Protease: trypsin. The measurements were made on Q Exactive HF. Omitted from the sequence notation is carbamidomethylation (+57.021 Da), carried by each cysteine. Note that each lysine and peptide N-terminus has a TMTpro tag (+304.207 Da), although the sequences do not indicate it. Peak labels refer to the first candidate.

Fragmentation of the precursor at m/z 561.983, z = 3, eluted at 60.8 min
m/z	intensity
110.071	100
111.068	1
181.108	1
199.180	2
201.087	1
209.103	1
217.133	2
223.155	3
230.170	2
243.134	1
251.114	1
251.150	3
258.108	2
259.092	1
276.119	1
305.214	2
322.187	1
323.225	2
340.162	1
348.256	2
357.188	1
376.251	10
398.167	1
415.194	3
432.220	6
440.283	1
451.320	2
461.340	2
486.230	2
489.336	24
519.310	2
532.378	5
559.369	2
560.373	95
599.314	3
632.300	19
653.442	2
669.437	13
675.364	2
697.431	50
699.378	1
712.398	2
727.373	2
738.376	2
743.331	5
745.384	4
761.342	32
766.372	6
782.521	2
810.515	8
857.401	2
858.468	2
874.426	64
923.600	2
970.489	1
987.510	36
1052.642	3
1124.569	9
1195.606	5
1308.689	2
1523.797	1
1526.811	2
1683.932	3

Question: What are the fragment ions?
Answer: y2+ +QE = 276.119, y3+ +R = 432.220, y5+ +AE = 632.300, y6+ +E = 761.342, y7+ +L = 874.426, y8+ +L = 987.510, y9+ +H = 1124.569, y10+ +A = 1195.606, y11+ +L = 1308.689, b1+ +A = 376.251, b2+ +L = 489.336, b3+ +A = 560.373, b4+ +H = 697.431, b5+ +L = 810.515, b6+ +L = 923.600, b7+ +E = 1052.642, y2-H2O+ = 258.108, y2-NH3+ = 259.092, y3-NH3+ = 415.194, y6-H2O+ = 743.331, y7-NH3+ = 857.401, y8-NH3+ = 970.489, a1+ = 348.256, a2+ = 461.340, a3+ = 532.378, a4+ = 669.437, a5+ = 782.521, parent+ = 1683.932, internal AH-CO = 181.108, internal EA = 201.087, internal AH = 209.103, internal HL-CO = 223.155, internal LE = 243.134, internal HL = 251.150, internal LAH = 322.187, internal AER = 357.188, internal EAER = 486.230, immonium H = 110.071, intact tag = 305.214

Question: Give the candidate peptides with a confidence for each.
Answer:
#1 ALAHLLEAERQE - 0.99

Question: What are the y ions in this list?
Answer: y2, y3, y5, y6, y7, y8, y9, y10 and y11.

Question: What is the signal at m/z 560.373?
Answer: For m/z 560.373, the assignment is b3+: the first 3 residues (ALA), charge 1+.

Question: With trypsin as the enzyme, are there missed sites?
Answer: 1 missed, following R10.